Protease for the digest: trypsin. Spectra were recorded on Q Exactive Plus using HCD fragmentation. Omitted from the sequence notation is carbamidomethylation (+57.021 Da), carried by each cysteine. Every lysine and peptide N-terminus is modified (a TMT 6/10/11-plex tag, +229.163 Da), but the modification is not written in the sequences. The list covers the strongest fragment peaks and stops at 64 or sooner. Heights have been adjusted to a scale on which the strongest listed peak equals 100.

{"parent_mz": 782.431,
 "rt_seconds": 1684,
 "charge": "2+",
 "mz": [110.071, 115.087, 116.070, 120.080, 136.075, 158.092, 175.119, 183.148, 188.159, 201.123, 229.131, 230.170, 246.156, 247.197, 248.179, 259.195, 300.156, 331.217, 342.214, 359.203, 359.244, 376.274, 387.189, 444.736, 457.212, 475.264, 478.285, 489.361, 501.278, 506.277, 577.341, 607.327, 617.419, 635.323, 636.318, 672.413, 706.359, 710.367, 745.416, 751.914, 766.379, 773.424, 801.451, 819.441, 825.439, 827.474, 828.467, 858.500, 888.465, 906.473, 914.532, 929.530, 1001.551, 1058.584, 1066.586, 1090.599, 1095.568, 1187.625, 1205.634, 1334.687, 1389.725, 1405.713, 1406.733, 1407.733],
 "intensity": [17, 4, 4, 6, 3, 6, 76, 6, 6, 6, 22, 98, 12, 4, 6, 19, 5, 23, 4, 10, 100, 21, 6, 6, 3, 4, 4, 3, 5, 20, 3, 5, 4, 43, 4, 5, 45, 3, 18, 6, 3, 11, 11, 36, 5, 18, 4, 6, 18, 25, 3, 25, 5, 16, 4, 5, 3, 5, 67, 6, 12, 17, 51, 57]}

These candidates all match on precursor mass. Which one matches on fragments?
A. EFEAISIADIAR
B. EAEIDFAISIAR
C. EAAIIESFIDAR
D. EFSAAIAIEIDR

It's A: EFEAISIADIAR.

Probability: 0.99
Annotation:
ion	m/z
immonium F	120.080
y1-NH3	158.092
y1	175.119
internal-IS	201.123
y2-NH3	229.131
whole tag	230.170
y2	246.156
internal-IAD	300.156
a1	331.217
y3-NH3	342.214
y3	359.244
internal-SIAD	387.189
a2	478.285
b2	506.277
a3	607.327
b3	635.323
b4	706.359
y7	745.416
p-H2O(2+)	773.424
b5	819.441
y8	858.500
b6-H2O	888.465
b6	906.473
y9	929.530
b7-H2O	1001.551
y10	1058.584
b8	1090.599
b9-H2O	1187.625
b9	1205.634
b11	1389.725